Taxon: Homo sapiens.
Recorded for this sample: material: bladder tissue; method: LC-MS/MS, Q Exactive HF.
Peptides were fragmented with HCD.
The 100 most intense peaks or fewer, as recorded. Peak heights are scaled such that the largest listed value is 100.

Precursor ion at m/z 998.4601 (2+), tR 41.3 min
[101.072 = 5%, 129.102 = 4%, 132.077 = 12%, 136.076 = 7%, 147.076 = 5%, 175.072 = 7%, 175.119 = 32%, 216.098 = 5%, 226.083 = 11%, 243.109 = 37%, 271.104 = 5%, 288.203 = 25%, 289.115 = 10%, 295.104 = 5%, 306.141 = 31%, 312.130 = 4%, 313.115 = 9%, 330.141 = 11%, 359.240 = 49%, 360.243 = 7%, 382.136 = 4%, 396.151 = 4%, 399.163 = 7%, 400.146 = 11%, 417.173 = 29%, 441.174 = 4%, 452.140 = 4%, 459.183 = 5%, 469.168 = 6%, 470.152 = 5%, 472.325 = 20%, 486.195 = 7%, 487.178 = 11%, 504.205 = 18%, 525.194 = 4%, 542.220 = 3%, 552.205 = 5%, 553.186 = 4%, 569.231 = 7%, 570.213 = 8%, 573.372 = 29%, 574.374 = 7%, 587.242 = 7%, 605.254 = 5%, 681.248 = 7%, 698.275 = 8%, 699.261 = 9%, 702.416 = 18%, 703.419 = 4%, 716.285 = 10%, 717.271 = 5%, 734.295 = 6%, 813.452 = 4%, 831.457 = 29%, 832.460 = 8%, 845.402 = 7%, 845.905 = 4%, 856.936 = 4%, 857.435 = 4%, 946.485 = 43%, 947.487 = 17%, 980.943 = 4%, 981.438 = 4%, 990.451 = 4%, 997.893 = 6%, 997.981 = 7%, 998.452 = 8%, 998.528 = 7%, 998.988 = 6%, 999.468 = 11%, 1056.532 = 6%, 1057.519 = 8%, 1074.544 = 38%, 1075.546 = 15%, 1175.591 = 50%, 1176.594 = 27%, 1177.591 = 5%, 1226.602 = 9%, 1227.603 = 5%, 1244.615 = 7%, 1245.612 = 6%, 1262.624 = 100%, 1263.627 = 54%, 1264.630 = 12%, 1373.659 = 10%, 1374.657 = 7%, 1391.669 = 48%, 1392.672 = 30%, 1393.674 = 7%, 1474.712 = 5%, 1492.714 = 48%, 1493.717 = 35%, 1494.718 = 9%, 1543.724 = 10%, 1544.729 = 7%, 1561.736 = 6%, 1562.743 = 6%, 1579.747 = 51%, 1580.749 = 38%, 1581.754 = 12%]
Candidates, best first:
1) SSNQSTESTQDEETLALR [very strong, 99%]
Modified residues: none
Elemental formula: C78H130N24O37
Mass error: +1.4 ppm
Backbone bonds with an ion: 16 of 17
Source protein: Uncharacterized protein KIAA0513 (KIAA0513, O60268)
Location: 79-96
Species: Homo sapiens
Measured neutral mass: 1994.906 Da
Peak assignments:
imm. Q: 101.072
a2: 147.076
b2: 175.072
y1: 175.119
internal QS: 216.098
internal NQ: 243.109
b3-H2O: 271.104
y2: 288.203
b3: 289.115
internal SNQ-H2O: 312.130
internal SNQ: 330.141
y3: 359.240
y3 isotope: 360.243
b4-H2O: 399.163
b4-NH3: 400.146
b4: 417.173
y4: 472.325
b5-H2O: 486.195
b5-NH3: 487.178
b5: 504.205
y5: 573.372
y5 isotope: 574.374
b6-H2O: 587.242
b6: 605.254
y6: 702.416
y6 isotope: 703.419
b7-H2O: 716.285
b7-NH3: 717.271
b7: 734.295
y7-H2O: 813.452
y7: 831.457
y7 isotope: 832.460
y15-H2O++: 845.402
y15-H2O++ isotope: 845.905
y8: 946.485
y8 isotope: 947.487
y9-H2O: 1056.532
y9-NH3: 1057.519
y9: 1074.544
y9 isotope: 1075.546
y10: 1175.591
y10 isotope: 1176.594
y10 2nd isotope: 1177.591
y11-H2O: 1244.615
y11-H2O isotope: 1245.612
y11: 1262.624
y11 isotope: 1263.627
y11 2nd isotope: 1264.630
y12-H2O: 1373.659
y12-H2O isotope: 1374.657
y12: 1391.669
y12 isotope: 1392.672
y12 2nd isotope: 1393.674
y13-H2O: 1474.712
y13: 1492.714
y13 isotope: 1493.717
y13 2nd isotope: 1494.718
y14-H2O: 1561.736
y14-H2O isotope: 1562.743
y14: 1579.747
y14 isotope: 1580.749
y14 2nd isotope: 1581.754